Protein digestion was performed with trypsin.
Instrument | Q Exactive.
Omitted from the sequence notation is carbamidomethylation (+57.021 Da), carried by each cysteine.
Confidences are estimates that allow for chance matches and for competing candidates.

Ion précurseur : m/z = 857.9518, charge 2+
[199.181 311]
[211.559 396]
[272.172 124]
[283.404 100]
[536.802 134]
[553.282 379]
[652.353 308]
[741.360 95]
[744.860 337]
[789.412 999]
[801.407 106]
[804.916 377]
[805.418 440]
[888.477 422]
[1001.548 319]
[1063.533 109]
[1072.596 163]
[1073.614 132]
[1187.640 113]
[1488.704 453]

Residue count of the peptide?
It contains 16 residues.

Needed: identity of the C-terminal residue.
That is arginine (R).

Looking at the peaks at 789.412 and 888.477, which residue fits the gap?
Subtraction gives 99.065, which matches the residue mass of valine (V) (99.068).

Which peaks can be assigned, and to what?
y2 +PR = 272.172, y5 +SGH = 553.282, y6 +V = 652.353, y7 +H = 789.412, y8 +V = 888.477, y9 +L = 1001.548, y10 +A = 1072.596, y10²⁺ = 536.802, y11 +D = 1187.640, y14 +GDE = 1488.704, y14²⁺ = 744.860, y15²⁺ +I = 801.407, b10 = 1063.533, a2 = 199.181

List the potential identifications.
IIGDEDALVHVSGHPR [firm]

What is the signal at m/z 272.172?
m/z 272.172, ion y2, the last 2 residues (PR), charge 1+.

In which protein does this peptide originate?
Metallo-beta-lactamase family protein (BruAb1_0831, Q57DT6), residues 359 to 374.

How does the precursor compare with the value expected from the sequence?
theoretical_mz=857.9472; error=+5.4 ppm.